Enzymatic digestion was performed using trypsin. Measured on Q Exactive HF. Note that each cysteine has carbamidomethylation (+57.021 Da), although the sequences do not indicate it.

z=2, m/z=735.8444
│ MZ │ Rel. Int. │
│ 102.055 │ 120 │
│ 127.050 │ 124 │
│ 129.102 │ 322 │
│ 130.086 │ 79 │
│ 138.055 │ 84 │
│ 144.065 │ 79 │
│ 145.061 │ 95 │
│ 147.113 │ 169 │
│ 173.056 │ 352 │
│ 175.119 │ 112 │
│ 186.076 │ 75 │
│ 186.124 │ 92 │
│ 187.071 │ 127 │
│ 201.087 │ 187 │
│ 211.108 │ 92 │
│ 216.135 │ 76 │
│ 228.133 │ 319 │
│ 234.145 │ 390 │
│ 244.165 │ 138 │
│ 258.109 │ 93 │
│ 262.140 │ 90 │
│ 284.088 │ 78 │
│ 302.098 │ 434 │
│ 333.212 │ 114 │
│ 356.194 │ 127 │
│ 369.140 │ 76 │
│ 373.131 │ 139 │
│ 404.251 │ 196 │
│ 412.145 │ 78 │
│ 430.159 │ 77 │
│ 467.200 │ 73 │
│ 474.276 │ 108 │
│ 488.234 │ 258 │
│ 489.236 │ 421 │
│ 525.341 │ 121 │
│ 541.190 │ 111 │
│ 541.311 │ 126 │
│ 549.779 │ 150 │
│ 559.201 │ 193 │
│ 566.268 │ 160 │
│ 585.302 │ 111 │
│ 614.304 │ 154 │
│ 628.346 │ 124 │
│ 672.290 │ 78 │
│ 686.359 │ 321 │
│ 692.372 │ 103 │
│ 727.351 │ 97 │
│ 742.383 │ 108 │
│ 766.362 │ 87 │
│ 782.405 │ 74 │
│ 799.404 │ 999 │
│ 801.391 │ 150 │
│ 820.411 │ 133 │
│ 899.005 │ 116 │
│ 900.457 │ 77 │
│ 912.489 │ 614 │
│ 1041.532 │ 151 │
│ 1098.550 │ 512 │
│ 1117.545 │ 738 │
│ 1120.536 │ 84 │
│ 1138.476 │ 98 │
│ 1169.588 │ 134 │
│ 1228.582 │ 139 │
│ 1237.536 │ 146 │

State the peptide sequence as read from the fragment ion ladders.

The precursor appears at m/z 735.8444 with charge 2+; its neutral mass is 1469.674 Da.

y ions, from the C-terminus, starting at water plus a proton (19.018):
y1 147.113: +128.095 = K
y2 234.145: +87.032 = S
y3 333.212: +99.067 = V
y4 404.251: +71.039 = A
y5 541.311: +137.060 = H
y6 628.346: +87.035 = S
y7 742.383: +114.037 = N
y8 799.404: +57.021 = G
y9 912.489: +113.085 = L/I
y10 1041.532: +129.043 = E
y11 1098.550: +57.018 = G
y12 1169.588: +71.038 = A
Difference between MH+ and the last y ion: 301.09 = perhaps D + W (order unknown)

b ions read from the N-terminal end; the starting point is a proton (1.007):
b2 173.056: +172.049 = perhaps D + G (order unknown)
b3 302.098: +129.042 = E
b4 373.131: +71.033 = A
b5 430.159: +57.028 = G
b6 559.201: +129.042 = E
b7 672.290: +113.089 = L/I
b(n) 1138.476: +466.186 = a gap (residues unknown)
b(n) 1237.536: +99.060 = V
From the last b ion to the whole peptide (MH+, less water): 215.13 = perhaps K + S (order unknown)

So far the sequence reads <gap 172.049>EAGELGNSHAVSK, with masses in place of the unread parts. Mass does not tell L from I, so L stands for either.

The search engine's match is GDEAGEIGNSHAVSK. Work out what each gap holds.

Gap 172.049 -> GD (172.048)
The whole peptide comes to 1469.675 Da, against 1469.674 measured.

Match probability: 0.99
Fragment assignments: 799.404 (y8); 912.489 (y9); 1098.550 (y11); 302.098 (b3); 234.145 (y2); 173.056 (b2); 129.102 (y1-H2O); 404.251 (y4); 559.201 (b6); 201.087 (EA internal); 147.113 (y1); 1041.532 (y10); 549.779 (y11²⁺); 1237.536 (b13); 373.131 (b4); 1169.588 (y12); 187.071 (GE internal); 541.311 (y5); 628.346 (y6); 102.055 (E immonium); 333.212 (y3); 585.302 (y12²⁺); 541.190 (b6-H2O); 742.383 (y7); 1138.476 (b12); 145.061 (a2); 258.109 (EAG internal); 130.086 (y1-NH3); 412.145 (b5-H2O); 284.088 (b3-H2O); 672.290 (b7); 430.159 (b5); 216.135 (y2-H2O)